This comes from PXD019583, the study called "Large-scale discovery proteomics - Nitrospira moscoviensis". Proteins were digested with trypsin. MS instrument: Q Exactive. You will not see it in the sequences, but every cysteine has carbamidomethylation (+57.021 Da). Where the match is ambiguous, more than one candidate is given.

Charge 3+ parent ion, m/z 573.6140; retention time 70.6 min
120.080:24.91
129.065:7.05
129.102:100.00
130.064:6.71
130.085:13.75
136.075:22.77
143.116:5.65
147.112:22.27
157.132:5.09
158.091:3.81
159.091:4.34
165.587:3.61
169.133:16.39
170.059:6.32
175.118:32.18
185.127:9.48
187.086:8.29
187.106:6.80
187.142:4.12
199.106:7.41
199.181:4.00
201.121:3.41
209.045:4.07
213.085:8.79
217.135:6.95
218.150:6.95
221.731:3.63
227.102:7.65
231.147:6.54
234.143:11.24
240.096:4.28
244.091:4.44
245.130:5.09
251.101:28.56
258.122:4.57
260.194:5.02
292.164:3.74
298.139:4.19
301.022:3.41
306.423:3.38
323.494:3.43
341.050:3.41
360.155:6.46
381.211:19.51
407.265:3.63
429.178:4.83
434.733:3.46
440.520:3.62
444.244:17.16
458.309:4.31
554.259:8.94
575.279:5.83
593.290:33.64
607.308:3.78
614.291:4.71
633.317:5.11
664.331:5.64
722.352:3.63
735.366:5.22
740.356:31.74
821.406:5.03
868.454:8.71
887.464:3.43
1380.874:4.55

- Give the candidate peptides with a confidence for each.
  {"AWIDAGIEQAGYPEAK": "99%"}

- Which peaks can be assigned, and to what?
  y(1) (147.112), y(2) (218.150), y(4) (444.244), y(5) (607.308), y(6) (664.331), y(7) (735.366), b(2) (258.122), b(6) (614.291), y(1)-H2O (129.102), y(1)-NH3 (130.085), y(2)-NH3 (201.121), y(3)-NH3^2+ (165.587), y(14)-H2O^2+ (722.352), Y immonium (136.075), W immonium (159.091)